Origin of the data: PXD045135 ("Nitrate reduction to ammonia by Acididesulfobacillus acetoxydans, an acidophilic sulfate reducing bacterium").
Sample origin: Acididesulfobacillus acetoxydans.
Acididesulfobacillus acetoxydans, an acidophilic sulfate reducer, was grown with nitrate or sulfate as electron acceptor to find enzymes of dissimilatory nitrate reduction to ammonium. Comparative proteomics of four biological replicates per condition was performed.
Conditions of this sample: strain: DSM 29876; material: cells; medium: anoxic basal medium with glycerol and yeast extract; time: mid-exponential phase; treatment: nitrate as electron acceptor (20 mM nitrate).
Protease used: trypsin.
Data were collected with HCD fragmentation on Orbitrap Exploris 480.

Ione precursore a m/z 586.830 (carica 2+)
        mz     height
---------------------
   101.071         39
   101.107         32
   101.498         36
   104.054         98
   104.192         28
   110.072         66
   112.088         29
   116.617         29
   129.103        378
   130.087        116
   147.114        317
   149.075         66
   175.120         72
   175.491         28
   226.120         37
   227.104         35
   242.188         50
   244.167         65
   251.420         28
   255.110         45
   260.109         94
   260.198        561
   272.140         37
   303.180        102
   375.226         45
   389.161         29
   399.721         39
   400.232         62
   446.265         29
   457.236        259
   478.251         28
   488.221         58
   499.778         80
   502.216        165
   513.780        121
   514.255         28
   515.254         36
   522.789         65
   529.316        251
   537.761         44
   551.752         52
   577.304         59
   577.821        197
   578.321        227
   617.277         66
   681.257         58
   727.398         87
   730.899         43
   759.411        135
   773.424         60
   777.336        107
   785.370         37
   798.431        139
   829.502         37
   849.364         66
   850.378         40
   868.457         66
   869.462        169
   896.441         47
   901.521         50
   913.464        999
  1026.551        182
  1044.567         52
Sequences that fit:
1. DRKPVMADLK (99%)
PTMs: none; Elemental formula: C50H89N15O15S; Bonds covered: 8 of 9; Precursor neutral mass: 1171.645 Da
Matched peaks: 913.464 b8; 260.198 y2; 129.103 y1-H2O; 147.114 y1; 457.236 b8(2+); 529.316 y9(2+); 578.321 precursor-NH3(2+); 577.821 precursor-H2O(2+); 1026.551 b9; 798.431 b7; 513.780 b9(2+); 130.087 y1-NH3; 104.054 M immonium; 727.398 b6; 400.232 b3; 773.424 y7; 577.304 y5; 242.188 y2-H2O; 901.521 y8; 896.441 b8-NH3; 255.110 b2-NH3; 375.226 y3; 399.721 b7(2+); 272.140 b2; 101.107 K immonium; 112.088 R-NH3 immonium; 446.265 y4